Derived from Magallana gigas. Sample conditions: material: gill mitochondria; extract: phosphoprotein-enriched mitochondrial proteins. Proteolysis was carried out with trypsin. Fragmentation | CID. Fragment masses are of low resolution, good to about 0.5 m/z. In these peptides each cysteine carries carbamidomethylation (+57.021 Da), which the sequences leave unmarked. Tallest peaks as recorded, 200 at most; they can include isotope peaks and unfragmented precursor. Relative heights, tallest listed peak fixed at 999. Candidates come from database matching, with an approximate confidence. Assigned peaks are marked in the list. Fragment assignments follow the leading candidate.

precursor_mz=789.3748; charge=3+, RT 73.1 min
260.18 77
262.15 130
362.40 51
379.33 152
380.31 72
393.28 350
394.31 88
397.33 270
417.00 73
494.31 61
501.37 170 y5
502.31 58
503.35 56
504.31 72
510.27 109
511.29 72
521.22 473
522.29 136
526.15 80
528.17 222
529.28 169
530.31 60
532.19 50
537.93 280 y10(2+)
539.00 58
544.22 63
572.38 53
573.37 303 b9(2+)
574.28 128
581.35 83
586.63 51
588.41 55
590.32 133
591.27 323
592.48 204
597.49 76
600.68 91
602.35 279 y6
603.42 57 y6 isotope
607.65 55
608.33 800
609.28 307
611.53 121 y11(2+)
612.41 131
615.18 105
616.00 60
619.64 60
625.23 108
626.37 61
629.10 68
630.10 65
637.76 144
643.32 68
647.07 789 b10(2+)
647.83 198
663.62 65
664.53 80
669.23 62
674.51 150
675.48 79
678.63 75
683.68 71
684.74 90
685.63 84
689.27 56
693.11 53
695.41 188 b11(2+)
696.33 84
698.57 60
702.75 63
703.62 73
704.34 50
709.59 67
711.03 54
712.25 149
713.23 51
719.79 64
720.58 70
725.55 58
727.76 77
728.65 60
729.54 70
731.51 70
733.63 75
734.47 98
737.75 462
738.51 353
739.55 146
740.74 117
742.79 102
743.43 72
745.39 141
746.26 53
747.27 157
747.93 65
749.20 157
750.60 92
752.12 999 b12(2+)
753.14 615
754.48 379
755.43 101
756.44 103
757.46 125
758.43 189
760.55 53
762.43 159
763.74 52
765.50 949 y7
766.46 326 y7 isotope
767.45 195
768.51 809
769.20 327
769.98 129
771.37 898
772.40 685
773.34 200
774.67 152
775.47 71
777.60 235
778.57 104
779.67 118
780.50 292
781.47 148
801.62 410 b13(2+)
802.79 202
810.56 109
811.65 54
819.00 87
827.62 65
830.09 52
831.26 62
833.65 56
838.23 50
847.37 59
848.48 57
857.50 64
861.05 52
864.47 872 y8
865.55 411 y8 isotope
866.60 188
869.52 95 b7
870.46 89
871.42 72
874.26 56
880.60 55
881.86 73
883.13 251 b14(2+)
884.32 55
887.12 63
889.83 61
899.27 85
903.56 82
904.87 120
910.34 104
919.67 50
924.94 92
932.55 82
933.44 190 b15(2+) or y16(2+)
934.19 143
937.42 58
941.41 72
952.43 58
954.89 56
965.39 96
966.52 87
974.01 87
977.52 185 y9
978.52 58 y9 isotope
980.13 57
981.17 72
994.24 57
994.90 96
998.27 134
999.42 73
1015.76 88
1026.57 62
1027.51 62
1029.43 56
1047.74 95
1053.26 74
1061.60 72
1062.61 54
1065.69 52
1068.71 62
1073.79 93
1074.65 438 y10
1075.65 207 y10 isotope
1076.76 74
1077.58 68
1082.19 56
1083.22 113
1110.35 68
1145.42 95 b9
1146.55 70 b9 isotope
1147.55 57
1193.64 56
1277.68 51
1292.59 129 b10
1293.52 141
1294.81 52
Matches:
  CLVEHTEEM(+15.99)M(+15.99)PIVYTPTVGK, probability 0.99
Modified residues: oxidation on M9 and oxidation on M10 | Chemical formula: C102H164N24O34S3 | Error: +0.9 ppm | Cleavages seen: 8 of 19